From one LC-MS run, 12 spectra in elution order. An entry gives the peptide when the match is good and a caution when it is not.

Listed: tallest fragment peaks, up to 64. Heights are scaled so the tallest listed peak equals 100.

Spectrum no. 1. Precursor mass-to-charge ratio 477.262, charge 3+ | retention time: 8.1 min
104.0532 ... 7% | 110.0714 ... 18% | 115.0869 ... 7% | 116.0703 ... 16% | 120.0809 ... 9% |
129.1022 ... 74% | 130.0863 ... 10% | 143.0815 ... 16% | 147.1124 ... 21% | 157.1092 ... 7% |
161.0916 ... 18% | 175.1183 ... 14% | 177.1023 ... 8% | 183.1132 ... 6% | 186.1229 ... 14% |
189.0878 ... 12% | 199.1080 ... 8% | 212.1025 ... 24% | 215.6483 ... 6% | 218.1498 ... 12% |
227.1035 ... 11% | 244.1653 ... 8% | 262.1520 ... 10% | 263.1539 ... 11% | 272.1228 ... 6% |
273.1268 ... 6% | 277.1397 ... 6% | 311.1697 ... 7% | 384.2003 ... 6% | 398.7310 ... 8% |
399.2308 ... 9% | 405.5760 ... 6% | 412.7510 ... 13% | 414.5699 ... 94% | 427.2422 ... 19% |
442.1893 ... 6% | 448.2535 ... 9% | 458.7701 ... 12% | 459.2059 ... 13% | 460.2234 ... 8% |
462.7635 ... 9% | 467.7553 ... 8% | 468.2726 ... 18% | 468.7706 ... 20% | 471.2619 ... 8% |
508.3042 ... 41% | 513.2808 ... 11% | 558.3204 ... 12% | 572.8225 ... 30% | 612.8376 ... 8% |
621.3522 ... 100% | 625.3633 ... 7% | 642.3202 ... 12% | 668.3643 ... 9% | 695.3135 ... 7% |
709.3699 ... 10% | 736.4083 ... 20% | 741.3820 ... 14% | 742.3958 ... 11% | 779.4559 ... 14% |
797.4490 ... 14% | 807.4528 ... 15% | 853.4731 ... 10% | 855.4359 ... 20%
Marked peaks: y1 +R 175.1183 | y3++ +VR 215.6483 | y7++ 458.7701 | y8++ +V 508.3042 | y9++ +E 572.8225 | y10++ +P 621.3522 | y10+++ 414.5699 | y11+++ +T 448.2535 | b2 +ST 189.0878 | y1-H2O 157.1092 | y10-NH3++ 612.8376 | a2 161.0916 | prec-H2O+++ 471.2619
Peptide call: STPEVKQTEVRR
Assignment confidence: 0.85
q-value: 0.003
Source protein: threonine ammonia-lyase (Amuc_0585, B2UPE5)
Position in protein: 123-134

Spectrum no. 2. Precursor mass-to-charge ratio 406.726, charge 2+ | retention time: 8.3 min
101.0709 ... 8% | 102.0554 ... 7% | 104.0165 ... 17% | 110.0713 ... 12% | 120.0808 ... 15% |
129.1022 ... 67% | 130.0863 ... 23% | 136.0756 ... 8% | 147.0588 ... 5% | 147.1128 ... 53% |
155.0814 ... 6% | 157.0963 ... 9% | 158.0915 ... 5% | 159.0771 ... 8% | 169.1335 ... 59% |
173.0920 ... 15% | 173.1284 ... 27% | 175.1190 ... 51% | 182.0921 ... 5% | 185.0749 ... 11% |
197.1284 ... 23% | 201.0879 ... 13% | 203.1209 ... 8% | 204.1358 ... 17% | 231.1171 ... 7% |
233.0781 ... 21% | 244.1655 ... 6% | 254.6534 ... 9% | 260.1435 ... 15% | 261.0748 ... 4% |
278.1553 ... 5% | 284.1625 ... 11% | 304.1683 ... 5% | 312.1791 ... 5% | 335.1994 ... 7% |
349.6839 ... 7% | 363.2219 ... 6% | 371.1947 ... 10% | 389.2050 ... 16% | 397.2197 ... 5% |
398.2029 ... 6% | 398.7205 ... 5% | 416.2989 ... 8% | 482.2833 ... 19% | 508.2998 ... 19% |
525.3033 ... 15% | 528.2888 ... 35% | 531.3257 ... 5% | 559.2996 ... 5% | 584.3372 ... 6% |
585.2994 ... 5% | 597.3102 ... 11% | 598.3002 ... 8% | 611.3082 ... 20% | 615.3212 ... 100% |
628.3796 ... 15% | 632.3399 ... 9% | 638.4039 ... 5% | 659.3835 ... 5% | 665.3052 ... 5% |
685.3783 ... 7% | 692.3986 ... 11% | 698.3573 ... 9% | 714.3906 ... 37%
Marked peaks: y1 +K 147.1128 | y2 +P 244.1655 | y6 584.3372 | b4 371.1947 | y1-H2O 129.1022 | y1-NH3 130.0863 | y6-NH3++ 284.1625 | imm. E 102.0554
Peptide call: VEAAPTPK
Assignment confidence: 0.40

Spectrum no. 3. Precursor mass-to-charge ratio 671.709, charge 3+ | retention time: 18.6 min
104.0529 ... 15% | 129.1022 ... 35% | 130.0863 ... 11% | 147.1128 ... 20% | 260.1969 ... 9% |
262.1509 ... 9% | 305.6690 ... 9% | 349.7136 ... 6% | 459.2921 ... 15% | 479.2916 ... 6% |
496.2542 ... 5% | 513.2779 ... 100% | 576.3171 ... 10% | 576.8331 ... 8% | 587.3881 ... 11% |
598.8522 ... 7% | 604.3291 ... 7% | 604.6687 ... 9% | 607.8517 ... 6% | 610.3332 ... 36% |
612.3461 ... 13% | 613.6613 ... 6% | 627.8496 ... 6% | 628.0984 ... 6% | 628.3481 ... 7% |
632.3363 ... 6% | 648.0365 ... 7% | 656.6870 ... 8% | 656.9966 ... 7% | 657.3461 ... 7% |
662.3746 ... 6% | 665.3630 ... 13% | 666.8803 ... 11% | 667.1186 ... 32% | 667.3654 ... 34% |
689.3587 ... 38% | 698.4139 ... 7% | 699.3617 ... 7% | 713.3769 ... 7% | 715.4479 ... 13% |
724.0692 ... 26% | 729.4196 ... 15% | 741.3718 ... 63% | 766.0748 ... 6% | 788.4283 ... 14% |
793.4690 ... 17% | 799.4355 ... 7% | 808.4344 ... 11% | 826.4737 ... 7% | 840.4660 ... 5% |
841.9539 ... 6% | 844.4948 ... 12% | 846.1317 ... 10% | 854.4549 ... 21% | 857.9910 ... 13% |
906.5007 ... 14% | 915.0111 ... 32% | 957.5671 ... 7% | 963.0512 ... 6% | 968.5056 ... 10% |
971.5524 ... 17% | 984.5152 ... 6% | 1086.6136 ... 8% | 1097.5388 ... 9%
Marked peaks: -
Peptide call: no reliable match

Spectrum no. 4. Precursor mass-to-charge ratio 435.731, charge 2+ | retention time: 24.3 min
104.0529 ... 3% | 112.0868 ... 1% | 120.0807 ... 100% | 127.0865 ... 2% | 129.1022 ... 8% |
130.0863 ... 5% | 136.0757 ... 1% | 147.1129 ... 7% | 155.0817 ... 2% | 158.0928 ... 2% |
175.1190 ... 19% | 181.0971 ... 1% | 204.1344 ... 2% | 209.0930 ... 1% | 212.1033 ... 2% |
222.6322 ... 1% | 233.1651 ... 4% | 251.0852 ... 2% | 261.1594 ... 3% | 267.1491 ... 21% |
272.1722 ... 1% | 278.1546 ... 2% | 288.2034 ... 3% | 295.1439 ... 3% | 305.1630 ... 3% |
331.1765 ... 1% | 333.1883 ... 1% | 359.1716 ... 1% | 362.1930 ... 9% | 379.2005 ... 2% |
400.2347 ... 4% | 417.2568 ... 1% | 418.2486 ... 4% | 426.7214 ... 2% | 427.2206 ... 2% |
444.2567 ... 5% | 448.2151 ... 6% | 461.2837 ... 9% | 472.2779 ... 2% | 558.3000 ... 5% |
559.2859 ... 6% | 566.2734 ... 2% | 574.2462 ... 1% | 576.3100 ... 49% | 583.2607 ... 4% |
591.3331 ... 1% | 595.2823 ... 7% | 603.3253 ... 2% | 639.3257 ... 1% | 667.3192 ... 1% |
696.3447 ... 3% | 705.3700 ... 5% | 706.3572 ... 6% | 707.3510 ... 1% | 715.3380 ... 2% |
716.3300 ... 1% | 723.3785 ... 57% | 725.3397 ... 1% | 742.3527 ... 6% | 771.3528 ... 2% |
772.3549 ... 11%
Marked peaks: -
Peptide call: no confident match

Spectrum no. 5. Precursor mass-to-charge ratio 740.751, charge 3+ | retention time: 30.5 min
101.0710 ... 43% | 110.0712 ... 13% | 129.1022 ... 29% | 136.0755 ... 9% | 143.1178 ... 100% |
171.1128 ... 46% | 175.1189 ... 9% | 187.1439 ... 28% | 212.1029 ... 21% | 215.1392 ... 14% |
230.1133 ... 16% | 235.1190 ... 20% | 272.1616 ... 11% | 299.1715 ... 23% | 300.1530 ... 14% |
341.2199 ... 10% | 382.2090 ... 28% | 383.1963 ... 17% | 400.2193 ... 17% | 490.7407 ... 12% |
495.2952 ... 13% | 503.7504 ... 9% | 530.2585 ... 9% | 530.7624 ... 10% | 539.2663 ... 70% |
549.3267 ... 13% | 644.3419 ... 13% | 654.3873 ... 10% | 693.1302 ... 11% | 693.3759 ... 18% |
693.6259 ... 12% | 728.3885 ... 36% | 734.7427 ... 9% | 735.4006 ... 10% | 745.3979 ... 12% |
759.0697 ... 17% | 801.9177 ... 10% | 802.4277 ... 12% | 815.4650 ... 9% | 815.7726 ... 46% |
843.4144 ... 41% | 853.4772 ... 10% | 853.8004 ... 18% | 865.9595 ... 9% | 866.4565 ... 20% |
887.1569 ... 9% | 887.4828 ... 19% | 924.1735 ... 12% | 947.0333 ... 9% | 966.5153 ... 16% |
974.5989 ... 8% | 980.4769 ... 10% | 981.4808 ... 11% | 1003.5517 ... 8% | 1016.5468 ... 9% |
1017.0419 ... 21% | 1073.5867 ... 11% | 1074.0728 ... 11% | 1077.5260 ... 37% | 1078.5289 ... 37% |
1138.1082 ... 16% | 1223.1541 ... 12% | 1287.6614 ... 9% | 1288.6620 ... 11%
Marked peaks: -
Peptide call: no peptide assigned

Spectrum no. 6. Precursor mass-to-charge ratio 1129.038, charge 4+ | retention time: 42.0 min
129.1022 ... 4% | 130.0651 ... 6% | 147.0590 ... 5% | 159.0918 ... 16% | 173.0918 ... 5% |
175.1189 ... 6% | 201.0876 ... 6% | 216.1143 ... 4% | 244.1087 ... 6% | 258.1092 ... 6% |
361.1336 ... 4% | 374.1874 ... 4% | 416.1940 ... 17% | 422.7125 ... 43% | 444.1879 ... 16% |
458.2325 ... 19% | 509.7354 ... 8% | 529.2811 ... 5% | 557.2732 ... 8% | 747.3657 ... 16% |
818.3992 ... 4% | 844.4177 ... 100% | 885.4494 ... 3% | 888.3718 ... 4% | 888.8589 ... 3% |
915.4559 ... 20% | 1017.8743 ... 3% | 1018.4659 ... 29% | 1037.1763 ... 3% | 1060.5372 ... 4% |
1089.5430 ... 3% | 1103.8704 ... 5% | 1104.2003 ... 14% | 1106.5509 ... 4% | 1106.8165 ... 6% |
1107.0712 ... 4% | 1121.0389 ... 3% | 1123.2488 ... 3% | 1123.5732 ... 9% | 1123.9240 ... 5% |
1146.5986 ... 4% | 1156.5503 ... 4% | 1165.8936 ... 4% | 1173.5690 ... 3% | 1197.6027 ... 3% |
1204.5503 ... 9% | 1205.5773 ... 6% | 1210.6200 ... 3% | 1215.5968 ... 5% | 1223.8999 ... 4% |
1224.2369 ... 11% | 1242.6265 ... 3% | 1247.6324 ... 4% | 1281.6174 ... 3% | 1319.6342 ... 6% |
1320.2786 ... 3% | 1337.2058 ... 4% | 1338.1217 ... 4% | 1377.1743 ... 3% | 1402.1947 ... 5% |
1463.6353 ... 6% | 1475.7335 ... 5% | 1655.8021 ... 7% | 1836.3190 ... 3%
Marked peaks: -
Peptide call: unassigned

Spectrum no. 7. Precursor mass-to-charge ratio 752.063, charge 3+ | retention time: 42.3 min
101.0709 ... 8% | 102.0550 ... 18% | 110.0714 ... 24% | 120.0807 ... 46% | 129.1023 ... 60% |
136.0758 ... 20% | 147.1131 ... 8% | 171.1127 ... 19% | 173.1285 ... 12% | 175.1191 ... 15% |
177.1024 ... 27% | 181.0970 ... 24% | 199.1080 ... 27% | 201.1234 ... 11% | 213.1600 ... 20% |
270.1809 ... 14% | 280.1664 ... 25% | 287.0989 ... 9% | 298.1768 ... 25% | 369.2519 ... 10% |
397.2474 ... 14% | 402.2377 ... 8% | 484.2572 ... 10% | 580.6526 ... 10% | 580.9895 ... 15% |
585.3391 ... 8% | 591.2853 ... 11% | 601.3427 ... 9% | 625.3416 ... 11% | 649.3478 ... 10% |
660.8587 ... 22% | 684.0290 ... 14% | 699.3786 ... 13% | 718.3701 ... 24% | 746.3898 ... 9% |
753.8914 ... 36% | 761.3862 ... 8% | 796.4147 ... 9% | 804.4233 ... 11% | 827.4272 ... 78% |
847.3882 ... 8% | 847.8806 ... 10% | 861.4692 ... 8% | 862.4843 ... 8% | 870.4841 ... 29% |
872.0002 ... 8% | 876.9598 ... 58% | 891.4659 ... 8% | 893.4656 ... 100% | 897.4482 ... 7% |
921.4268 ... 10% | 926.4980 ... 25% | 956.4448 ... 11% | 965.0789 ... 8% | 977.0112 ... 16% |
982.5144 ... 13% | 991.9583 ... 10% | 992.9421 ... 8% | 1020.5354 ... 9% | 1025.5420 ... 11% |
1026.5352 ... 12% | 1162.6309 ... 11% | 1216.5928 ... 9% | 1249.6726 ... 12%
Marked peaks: -
Peptide call: not identified

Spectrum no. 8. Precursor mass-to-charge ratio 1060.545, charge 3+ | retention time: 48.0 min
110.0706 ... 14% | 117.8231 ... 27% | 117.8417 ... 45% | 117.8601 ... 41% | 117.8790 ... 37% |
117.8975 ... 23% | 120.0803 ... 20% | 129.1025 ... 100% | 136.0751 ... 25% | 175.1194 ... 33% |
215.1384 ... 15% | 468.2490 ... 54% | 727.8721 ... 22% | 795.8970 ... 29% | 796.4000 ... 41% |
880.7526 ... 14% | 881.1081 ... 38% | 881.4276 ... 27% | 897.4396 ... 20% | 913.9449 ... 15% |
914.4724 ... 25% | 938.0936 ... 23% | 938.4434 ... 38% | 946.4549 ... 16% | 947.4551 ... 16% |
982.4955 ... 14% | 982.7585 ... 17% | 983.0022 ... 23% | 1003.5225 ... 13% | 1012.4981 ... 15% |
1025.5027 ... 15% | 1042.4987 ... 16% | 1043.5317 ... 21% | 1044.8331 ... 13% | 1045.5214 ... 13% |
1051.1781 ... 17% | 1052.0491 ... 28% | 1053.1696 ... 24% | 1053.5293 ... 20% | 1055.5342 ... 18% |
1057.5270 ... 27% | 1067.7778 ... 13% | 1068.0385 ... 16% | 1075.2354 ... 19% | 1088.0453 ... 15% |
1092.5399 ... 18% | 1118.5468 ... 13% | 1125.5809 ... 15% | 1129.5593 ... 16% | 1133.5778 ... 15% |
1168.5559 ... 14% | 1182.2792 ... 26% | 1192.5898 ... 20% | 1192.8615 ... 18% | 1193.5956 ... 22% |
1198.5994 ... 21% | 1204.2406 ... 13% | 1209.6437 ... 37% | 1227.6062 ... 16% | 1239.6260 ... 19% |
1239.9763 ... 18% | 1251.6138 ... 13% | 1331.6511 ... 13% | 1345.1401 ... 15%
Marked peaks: -
Peptide call: unknown

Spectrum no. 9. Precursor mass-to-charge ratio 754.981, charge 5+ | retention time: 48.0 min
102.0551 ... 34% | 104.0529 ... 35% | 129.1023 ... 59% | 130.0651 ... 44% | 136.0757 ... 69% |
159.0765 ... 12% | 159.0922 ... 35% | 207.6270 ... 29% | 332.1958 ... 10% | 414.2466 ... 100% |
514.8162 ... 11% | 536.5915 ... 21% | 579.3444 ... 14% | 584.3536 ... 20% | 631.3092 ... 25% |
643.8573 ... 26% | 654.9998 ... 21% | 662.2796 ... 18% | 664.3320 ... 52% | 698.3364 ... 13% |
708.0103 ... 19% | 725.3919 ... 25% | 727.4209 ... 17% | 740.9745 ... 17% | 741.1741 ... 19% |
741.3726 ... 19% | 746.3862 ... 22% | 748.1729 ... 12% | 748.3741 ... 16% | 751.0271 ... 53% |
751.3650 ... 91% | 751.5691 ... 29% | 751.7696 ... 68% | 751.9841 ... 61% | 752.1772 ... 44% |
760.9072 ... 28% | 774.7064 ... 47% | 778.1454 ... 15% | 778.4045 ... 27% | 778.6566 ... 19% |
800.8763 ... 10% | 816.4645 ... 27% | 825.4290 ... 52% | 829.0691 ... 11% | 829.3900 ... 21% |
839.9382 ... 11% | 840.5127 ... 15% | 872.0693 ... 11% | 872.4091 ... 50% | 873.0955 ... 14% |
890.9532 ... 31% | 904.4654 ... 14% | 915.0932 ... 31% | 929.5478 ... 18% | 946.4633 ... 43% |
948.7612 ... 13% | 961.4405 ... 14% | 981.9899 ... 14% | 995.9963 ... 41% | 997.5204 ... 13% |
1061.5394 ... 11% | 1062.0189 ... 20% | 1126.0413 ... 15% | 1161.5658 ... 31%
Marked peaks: -
Peptide call: unknown

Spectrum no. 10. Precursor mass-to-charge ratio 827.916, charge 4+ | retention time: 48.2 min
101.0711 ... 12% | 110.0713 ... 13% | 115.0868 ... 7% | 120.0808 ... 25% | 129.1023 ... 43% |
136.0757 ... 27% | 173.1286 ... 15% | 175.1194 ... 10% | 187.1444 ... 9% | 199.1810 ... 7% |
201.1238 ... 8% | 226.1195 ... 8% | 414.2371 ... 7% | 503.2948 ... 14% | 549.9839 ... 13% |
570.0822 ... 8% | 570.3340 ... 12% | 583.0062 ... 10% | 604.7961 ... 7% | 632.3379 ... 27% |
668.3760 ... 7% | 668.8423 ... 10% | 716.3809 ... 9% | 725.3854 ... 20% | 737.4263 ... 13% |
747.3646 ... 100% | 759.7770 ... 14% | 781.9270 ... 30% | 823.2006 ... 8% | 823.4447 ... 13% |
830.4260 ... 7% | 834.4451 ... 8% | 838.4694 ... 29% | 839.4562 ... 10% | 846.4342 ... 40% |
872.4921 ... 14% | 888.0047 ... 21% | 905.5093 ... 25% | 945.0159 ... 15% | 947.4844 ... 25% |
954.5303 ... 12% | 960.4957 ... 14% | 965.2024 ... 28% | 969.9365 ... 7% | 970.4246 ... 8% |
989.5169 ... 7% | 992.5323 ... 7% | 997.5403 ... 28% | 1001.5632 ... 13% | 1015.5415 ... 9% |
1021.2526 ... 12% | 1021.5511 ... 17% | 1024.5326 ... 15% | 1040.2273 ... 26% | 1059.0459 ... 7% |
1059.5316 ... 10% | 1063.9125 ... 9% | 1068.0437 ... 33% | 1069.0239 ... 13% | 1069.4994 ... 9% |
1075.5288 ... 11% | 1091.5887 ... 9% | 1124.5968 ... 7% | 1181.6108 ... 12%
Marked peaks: -
Peptide call: none found

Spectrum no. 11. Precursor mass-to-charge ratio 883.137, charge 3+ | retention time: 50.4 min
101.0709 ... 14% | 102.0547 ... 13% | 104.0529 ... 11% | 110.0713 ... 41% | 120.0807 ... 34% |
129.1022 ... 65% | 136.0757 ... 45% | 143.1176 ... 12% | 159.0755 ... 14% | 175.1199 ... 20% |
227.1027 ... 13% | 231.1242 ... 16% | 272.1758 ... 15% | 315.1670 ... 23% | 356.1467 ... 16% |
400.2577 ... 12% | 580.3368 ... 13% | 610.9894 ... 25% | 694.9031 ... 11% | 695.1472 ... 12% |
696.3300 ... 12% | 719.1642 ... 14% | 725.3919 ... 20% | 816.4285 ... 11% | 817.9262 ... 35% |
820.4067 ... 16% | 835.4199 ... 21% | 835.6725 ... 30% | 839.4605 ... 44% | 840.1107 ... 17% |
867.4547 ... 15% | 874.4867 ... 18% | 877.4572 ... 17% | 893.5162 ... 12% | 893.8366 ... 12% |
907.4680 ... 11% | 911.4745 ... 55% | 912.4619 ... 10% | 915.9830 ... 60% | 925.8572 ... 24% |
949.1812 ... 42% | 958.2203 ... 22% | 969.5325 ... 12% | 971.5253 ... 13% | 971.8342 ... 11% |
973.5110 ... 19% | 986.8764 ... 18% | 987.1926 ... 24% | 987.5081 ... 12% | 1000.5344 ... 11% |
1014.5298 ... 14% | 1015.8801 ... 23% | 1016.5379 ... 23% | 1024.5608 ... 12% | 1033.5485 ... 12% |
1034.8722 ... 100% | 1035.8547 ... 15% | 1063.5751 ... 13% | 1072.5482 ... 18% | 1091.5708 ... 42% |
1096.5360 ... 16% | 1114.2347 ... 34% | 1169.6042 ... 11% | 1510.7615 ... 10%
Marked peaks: -
Peptide call: unidentified

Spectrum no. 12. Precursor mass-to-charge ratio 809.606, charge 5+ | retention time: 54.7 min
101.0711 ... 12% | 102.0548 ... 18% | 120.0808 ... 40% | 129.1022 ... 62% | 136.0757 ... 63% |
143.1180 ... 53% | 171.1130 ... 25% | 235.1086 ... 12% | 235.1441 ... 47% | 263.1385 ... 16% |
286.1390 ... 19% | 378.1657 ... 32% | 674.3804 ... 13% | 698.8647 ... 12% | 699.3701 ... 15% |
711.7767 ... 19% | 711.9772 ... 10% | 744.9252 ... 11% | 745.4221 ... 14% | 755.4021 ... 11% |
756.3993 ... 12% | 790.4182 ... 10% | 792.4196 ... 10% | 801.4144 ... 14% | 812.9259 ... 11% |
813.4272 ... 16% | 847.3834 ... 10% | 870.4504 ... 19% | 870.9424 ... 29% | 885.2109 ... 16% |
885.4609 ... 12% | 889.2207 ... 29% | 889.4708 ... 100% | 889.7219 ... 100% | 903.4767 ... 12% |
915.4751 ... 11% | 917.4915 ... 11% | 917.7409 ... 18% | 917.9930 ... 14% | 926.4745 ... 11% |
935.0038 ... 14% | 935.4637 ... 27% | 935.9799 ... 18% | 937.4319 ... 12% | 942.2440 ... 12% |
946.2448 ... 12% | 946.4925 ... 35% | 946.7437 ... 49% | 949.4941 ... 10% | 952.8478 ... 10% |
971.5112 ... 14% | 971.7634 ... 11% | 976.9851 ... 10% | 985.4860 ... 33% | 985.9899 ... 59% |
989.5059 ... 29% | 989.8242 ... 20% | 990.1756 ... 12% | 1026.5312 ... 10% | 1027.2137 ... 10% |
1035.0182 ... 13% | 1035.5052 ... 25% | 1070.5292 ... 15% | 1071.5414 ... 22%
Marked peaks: -
Peptide call: unassigned

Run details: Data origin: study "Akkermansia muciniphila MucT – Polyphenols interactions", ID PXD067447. Sampled organism(s): Akkermansia muciniphila ATCC BAA-835. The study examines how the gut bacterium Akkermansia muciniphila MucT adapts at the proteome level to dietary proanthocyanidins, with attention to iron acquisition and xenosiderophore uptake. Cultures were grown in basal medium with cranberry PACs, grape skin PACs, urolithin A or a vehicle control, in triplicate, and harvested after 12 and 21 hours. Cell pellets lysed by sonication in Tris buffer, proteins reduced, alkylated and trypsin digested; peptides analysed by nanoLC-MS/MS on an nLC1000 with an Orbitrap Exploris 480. Recorded for this sample: strain: MucT (ATCC BAA-835); material: cells; medium: basal medium; treatment: vehicle control; time: 21 h. The protein sample was treated with trypsin for digestion. Acquisition details: instrument Orbitrap Exploris 480, fragmentation HCD.